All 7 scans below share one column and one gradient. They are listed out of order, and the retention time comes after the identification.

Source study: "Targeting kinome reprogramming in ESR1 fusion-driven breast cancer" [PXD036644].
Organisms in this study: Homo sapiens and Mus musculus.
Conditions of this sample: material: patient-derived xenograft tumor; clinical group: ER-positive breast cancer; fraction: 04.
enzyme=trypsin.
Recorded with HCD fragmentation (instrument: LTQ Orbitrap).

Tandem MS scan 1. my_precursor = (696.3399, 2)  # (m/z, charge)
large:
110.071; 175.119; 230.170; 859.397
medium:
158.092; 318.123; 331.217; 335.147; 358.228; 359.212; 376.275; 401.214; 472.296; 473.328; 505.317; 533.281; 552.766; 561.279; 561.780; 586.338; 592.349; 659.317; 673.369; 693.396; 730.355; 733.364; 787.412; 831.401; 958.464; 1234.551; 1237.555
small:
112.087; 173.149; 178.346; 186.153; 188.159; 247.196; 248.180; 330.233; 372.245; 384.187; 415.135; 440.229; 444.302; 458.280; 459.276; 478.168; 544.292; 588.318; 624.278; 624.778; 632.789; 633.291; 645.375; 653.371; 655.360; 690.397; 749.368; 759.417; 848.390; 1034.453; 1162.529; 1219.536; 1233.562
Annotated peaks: Imm-R-NH3 (112.087), y1-NH3 (158.092), y1 (175.119), intact tag (230.170), y2-NH3 (318.123), a1 (330.233), y2 (335.147), b1 (358.228), y4 (533.281), b3 (544.292), b4 (659.317), b5 (730.355), y6 (733.364), a6 (831.401), y7 (848.390), b6 (859.397), b7 (958.464), y9 (1034.453)
Proposed sequence: [+229.1629]-QGEDAEVVC[+57.0215]R - 0.99
Retention time: 30.0 min

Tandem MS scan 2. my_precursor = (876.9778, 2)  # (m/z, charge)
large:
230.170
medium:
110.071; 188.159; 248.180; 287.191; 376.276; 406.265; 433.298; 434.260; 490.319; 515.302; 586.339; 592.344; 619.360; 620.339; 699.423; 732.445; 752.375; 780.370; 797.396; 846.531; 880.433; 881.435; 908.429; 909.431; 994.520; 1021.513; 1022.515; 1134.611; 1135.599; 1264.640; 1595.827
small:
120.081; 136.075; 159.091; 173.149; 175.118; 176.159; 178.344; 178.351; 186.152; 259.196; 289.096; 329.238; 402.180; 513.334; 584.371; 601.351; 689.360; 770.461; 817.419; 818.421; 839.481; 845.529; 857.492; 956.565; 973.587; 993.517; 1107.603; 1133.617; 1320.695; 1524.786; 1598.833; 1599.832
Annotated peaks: Imm-F (120.081), Imm-W (159.091), intact tag (230.170), a1 (259.196), b1 (287.191), int(C[+57.0215]Q) (289.096), y1 (376.276), int(C[+57.0215]QL) (402.180), a2 (406.265), y2 (433.298), b2 (434.260), y3 (490.319), a3 (592.344), y4-H2O (601.351), y4 (619.360), b3 (620.339), y5 (732.445), a4 (752.375), b4 (780.370), y6 (845.529), y6 iso1 (846.531), a5 (880.433), a5 iso1 (881.435), b5 (908.429), y7-NH3 (956.565), y7 (973.587), a6 (993.517), b6 (1021.513), y8 (1133.617)
Proposed sequence: [+229.1629]-GFWC[+57.0215]QLLEGGK[+229.1629] - 0.99
Retention time: 93.7 min

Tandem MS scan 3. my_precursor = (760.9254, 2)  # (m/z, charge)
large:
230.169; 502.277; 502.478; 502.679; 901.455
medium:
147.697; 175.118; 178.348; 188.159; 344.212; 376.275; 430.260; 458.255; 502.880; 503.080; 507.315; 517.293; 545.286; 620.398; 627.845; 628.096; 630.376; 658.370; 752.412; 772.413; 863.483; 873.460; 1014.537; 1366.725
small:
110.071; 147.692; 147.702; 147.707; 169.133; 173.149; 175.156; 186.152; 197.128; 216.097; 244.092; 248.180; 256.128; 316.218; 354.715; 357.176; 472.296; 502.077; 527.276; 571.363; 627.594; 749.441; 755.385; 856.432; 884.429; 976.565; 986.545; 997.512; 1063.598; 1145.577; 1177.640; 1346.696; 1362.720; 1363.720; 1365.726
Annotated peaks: int(NE-CO) (216.097), intact tag (230.169), int(NE) (244.092), a1 (316.218), b1 (344.212), int(LNE) (357.176), y1 (376.275), a2 (430.260), b2 (458.255), y2 (507.315), a3 (517.293), b3-H2O (527.276), b3 (545.286), y3 (620.398), a4 (630.376), b4 (658.370), y4 (749.441), p-NH3²⁺ (752.412), b5-NH3 (755.385), b5 (772.413), y5 (863.483), a6 (873.460), b6-NH3 (884.429), b6 (901.455), y6 (976.565), a7 (986.545), b7-NH3 (997.512), b7 (1014.537), y7 (1063.598), b8 (1145.577), y8 (1177.640)
Proposed sequence: [+229.1629]-NNSLNELMK[+229.1629] - 0.99
Retention time: 57.1 min

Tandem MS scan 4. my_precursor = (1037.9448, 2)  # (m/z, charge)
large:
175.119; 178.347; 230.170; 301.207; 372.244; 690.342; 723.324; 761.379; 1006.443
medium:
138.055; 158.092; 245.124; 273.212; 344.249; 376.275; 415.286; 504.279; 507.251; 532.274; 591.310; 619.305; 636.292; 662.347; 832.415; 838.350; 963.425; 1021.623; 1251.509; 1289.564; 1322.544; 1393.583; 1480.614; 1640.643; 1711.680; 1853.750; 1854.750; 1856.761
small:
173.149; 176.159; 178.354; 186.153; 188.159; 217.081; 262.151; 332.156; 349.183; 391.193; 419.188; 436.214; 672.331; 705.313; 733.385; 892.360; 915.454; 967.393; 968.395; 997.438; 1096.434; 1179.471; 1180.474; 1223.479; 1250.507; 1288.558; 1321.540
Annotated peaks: y1-NH3 (158.092), y1 (175.119), int(SE) (217.081), intact tag (230.170), y2-NH3 (245.124), y2 (262.151), a1 (273.212), b1 (301.207), y3-NH3 (332.156), a2 (344.249), y3 (349.183), b2 (372.244), y4-NH3 (419.188), y4 (436.214), a3 (504.279), y5 (507.251), b3 (532.274), a4 (591.310), b4 (619.305), y6 (636.292), a5 (662.347), b5-H2O (672.331), b5 (690.342), y7-H2O (705.313), y7 (723.324), a6 (733.385), b6 (761.379), b7 (832.415), y8 (838.350), b8-CH4SO (915.454), y9 (967.393), y9 iso1 (968.395), y10 (1096.434), y11-CH4SO (1179.471), y11-CH4SO iso1 (1180.474), y12-CH4SO (1250.507), b11-CH4SO (1288.558), b11-CH4SO iso1 (1289.564), y13-CH4SO (1321.540), y13-CH4SO iso1 (1322.544)
Proposed sequence: [+229.1629]-AAC[+57.0215]SAAAM[+15.9949]EEDSEASSSR - 0.99
Retention time: 28.5 min

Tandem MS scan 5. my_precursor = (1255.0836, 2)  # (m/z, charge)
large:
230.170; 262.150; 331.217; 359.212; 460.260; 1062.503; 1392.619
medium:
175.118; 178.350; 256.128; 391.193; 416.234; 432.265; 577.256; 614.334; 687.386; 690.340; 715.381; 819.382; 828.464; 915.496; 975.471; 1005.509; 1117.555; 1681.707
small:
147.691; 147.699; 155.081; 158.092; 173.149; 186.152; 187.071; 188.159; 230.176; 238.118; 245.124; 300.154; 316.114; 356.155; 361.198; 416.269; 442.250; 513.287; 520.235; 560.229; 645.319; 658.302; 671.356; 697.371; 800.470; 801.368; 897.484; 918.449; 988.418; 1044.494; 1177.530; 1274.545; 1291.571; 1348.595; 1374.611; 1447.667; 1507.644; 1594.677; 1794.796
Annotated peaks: int(PG) (155.081), y1-NH3 (158.092), y1 (175.118), int(GE) (187.071), intact tag (230.170), int(TPG-H2O) (238.118), y2-NH3 (245.124), int(TPG) (256.128), y2 (262.150), int(ELG) (300.154), int(GEE) (316.114), a1 (331.217), b1 (359.212), y3 (391.193), a2 (432.265), b2-H2O (442.250), b2 (460.260), y4 (520.235), y5-NH3 (560.229), y5 (577.256), b4 (614.334), a5 (687.386), y6 (690.340), b5-H2O (697.371), b5 (715.381), a6 (800.470), y7-H2O (801.368), y7 (819.382), b6 (828.464), b7-H2O (897.484), b7 (915.496), y8 (918.449), y9 (975.471), y10-H2O (1044.494), y10 (1062.503), b9 (1117.555), y11 (1177.530), y12-NH3 (1274.545), y12 (1291.571), y13-H2O (1374.611), y13 (1392.619), b12 (1447.667), y14 (1507.644), y15 (1594.677), y16 (1681.707), y17 (1794.796)
Proposed sequence: [+229.1629]-ETPGTLSSDTNDSGVELGEESR - 0.99
Retention time: 49.0 min

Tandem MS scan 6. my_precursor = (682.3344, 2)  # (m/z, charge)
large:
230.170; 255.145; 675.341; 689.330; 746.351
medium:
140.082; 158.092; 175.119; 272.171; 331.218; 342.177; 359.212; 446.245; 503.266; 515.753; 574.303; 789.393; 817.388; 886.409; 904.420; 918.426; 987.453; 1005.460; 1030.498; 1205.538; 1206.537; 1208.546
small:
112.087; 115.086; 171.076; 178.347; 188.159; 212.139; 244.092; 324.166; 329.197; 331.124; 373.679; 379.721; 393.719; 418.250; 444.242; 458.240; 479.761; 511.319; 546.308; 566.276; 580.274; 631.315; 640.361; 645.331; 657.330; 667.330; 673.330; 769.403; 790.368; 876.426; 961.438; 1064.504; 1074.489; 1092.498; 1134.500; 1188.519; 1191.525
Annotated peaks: Imm-R-NH3 (112.087), y1-NH3 (158.092), y1 (175.119), intact tag (230.170), int(GAD) (244.092), y2-NH3 (255.145), y2 (272.171), int(SGAD) (331.124), a1 (331.218), y3-NH3 (342.177), b1 (359.212), a2 (418.250), b2 (446.245), b3 (503.266), a4 (546.308), b4 (574.303), y7-H2O (657.330), p-H2O²⁺ (673.330), y7 (675.341), b5 (689.330), b6 (746.351), a7 (789.393), y8 (790.368), b7 (817.388), a8 (876.426), b8-H2O (886.409), b8 (904.420), y10 (918.426), b9-H2O (987.453), b9 (1005.460), a10 (1064.504), b10-H2O (1074.489), b10 (1092.498)
Proposed sequence: [+229.1629]-ESGADGASTSPR - 0.99
Retention time: 22.4 min

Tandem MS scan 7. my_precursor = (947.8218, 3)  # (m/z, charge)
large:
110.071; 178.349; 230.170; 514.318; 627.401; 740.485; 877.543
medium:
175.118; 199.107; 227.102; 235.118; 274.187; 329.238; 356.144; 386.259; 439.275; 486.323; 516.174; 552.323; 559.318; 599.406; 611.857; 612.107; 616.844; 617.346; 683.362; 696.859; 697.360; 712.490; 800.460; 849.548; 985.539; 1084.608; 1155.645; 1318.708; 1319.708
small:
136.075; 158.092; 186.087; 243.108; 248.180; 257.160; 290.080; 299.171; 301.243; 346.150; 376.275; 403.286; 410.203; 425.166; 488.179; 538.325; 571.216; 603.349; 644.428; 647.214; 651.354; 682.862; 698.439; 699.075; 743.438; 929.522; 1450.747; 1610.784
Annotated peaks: Imm-H (110.071), Imm-Y (136.075), y1-NH3 (158.092), y1 (175.118), int(GQ) (186.087), int(PE-CO) (199.107), int(PE) (227.102), intact tag (230.170), int(HP) (235.118), int(GQG) (243.108), y2-NH3 (257.160), y2 (274.187), int(EC[+57.0215]) (290.080), int(GQI) (299.171), a1 (301.243), b1 (329.238), int(PEE) (356.144), b2 (386.259), b6²⁺ (439.275), a3 (486.323), b3 (514.318), int(PEEC[+57.0215]) (516.174), b8²⁺ (552.323), y5 (559.318), a4 (599.406), b9²⁺ (616.844), b9²⁺ iso1 (617.346), b4 (627.401), int(PEEC[+57.0215]M) (647.214), b10²⁺ (696.859), b10²⁺ iso1 (697.360), a5 (712.490), b5 (740.485), y7 (743.438), y8 (800.460), a6 (849.548), b6 (877.543), y10 (985.539), y11 (1084.608), y12 (1155.645), y13 (1318.708)
Proposed sequence: [+229.1629]-VGQILHPEEC[+57.0215]MYAVGQGALGVEVR - 0.99
Retention time: 82.9 min